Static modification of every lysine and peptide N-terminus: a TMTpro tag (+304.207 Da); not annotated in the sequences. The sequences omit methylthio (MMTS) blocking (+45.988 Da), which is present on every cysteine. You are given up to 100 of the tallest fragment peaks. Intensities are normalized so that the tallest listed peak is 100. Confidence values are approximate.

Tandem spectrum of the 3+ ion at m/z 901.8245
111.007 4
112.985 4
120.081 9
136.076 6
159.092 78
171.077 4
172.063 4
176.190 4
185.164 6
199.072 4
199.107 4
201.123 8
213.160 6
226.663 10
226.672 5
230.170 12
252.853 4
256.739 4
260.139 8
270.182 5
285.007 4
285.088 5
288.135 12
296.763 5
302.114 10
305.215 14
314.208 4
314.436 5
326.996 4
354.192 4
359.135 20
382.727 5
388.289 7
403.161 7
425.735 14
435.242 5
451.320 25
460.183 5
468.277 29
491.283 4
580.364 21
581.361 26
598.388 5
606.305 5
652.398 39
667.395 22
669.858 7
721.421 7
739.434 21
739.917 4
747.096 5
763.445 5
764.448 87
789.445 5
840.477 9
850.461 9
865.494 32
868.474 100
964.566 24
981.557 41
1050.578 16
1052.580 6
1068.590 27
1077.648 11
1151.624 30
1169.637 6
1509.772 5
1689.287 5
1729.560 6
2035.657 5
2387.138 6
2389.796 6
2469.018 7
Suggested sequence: YLASEISTWDGVIVTPSEK - secure
PTMs: only the fixed ones | Formula: C111[13C]14H197N23[15N]4O38 | Calculated mass: 2702.4664 Da | Explained intensity: 79% | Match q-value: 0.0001 | Protein: Interleukin enhancer-binding factor 2 (ILF2, Q12905) | Location: 338-356 | Species: Homo sapiens | Precursor neutral mass: 2702.452 Da | Cleavage: one end was not made by the enzyme
Fragment assignments: Imm-Y = 136.076, Imm-W = 159.092, internal VI-CO = 185.164, internal TP = 199.107, internal IS = 201.123, internal VI = 213.160, internal TW-CO = 260.139, internal GVI = 270.182, internal TW = 288.135, internal WD = 302.114, whole tag = 305.215, internal IVT = 314.208, internal WDG = 359.135, y4++ = 382.727, internal TWD = 403.161, y1 = 451.320, internal TWDG = 460.183, b1 = 468.277, y2 = 580.364, b2 = 581.361, b3 = 652.398, y3 = 667.395, b4-H2O = 721.421, b4 = 739.434, y4 = 764.448, a5 = 840.477, b5-H2O = 850.461, y5 = 865.494, b5 = 868.474, y6 = 964.566, b6 = 981.557, b7-H2O = 1050.578, b7 = 1068.590, y7 = 1077.648, b8-H2O = 1151.624, b8 = 1169.637

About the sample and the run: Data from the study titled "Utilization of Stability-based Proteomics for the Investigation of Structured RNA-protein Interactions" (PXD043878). Sample source (organism): Homo sapiens. LNCaP nuclear lysates treated with RNA ligands; SPROX, TPP or triple helix pulldown; iFASP digestion, TMT 16-plex labelling, offline C18 cleanup; LC-MS/MS on Orbitrap Exploris 480. Conditions of this sample: strain: LNCaP; material: nuclear lysate. Protease: trypsin. The fragmentation method was HCD, and the measurements were made on Orbitrap Exploris 480.